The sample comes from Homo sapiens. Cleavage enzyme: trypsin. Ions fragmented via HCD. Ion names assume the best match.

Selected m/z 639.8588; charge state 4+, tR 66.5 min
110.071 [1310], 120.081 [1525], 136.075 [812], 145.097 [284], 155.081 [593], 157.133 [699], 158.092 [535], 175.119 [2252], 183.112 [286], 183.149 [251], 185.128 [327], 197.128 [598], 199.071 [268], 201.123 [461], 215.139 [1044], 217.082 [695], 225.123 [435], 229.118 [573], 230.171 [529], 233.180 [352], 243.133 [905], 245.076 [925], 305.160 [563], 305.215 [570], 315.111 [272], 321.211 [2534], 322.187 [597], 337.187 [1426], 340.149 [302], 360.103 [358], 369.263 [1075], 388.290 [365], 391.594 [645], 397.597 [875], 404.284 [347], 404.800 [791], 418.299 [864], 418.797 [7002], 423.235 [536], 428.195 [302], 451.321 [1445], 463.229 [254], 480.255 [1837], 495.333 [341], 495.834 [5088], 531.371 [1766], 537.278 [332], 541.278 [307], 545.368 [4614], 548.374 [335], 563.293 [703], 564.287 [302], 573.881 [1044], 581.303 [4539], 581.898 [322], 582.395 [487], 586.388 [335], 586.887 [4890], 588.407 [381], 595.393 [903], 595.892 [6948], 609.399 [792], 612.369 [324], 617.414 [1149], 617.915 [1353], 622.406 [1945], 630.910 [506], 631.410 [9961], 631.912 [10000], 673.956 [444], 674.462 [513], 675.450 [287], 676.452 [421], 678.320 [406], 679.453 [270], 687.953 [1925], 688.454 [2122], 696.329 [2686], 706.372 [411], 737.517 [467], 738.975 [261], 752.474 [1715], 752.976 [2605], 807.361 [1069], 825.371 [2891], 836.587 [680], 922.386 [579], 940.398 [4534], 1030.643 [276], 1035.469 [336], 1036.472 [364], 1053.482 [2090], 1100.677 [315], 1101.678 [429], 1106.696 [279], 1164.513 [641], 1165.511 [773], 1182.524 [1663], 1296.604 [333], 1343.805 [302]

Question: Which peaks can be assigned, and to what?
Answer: imm(F) at 120.081, internal PG at 155.081, internal AI-CO at 157.133, y1-NH3 at 158.092, y1 at 175.119, internal VT-H2O at 183.112, internal AI at 185.128, internal VP at 197.128, internal DT-H2O at 199.071, internal VT at 201.123, internal IE-CO at 215.139, internal DT at 217.082, internal IE-H2O at 225.123, internal LD at 229.118, internal IE at 243.133, internal DE at 245.076, y2-NH3 at 305.160, cleaved tag at 305.215, y2 at 322.187, internal DED at 360.103, b1++ at 369.263, b2++ at 418.797, y3 at 423.235, y4-NH3 at 463.229, y4 at 480.255, b4++ at 495.834, b5++ at 545.368, y5-H2O at 563.293, y5 at 581.303, b6-H2O++ at 586.887, b6++ at 595.892, b7-H2O++ at 622.406, b7++ at 631.410, b7++ 13C at 631.912, y6-H2O at 678.320, b8++ at 687.953, b8++ 13C at 688.454, y6 at 696.329, b1 at 737.517, b9++ at 752.474, b9++ 13C at 752.976, y7-H2O at 807.361, y7 at 825.371, b2 at 836.587, y8-H2O at 922.386, y8 at 940.398, y9-H2O at 1035.469, y9-NH3 at 1036.472, y9 at 1053.482, y10-H2O at 1164.513, y10-NH3 at 1165.511, y10 at 1182.524

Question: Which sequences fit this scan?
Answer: (tmtpro)-K(tmtpro)VPGVTAIELDEDTGTFR
Match probability: 99%